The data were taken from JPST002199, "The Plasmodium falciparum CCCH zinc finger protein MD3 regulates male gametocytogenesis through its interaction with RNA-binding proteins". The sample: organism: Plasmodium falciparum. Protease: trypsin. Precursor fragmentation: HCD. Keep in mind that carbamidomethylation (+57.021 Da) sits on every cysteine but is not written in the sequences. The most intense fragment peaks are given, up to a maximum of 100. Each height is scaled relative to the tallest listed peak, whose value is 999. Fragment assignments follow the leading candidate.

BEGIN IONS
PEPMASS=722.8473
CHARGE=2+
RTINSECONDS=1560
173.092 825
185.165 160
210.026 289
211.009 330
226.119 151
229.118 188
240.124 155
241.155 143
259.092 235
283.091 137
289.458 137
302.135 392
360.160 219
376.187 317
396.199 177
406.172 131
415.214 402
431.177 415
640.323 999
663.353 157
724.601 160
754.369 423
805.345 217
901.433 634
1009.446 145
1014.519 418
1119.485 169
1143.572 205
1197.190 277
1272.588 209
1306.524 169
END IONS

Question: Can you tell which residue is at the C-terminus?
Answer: Lysine (K)

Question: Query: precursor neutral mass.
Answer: 1443.680 Da, calculated as (m/z − 1.00728) × 2.

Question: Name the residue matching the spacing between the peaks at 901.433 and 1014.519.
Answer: Measured gap 113.086 versus residue mass 113.084: a match to leucine or isoleucine (L/I).

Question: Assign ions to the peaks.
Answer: 415.214 -> y3, 640.323 -> y5, 754.369 -> y6, 901.433 -> y7, 1014.519 -> y8, 1143.572 -> y9, 173.092 -> b2, 302.135 -> b3, 431.177 -> b4, 226.119 -> internal PQ, 259.092 -> internal EE

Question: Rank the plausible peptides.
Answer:
1. TAEEIFNPQHMK	near certain, 99%

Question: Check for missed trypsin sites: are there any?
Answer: Zero missed sites.

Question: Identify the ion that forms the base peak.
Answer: Ion: y5. m/z: 640.323. Corresponds to the last 5 residues (PQHMK), charge 1+.